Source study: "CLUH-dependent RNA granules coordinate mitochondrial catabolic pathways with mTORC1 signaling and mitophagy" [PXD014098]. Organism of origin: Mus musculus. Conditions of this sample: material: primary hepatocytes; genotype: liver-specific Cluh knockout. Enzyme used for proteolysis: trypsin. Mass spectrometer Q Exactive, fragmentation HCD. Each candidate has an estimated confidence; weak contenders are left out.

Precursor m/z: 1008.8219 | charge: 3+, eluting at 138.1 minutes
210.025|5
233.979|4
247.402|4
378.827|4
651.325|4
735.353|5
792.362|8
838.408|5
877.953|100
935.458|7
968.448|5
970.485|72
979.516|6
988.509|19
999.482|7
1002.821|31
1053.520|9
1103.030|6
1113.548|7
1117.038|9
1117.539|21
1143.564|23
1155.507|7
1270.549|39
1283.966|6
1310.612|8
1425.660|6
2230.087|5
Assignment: DYAVQQYMRDSRVHQILEGSNEVMR (high)
Molecular formula: C127H202N40O42S2; Matched intensity: 56%; Backbone bonds with an ion: 6 of 24; Protein: Isobutyryl-CoA dehydrogenase, mitochondrial (Acad8, Q9D7B6); Protein positions: 379-403
Peak annotations: 735.353 y6, 792.362 y7, 877.953 y15^2, 935.458 y16^2, 1002.821 prec-H2O^3, 1117.038 b18^2, 1117.539 b18^2 M+1, 1155.507 b9, 1270.549 b10, 1310.612 b22^2, 1425.660 b24^2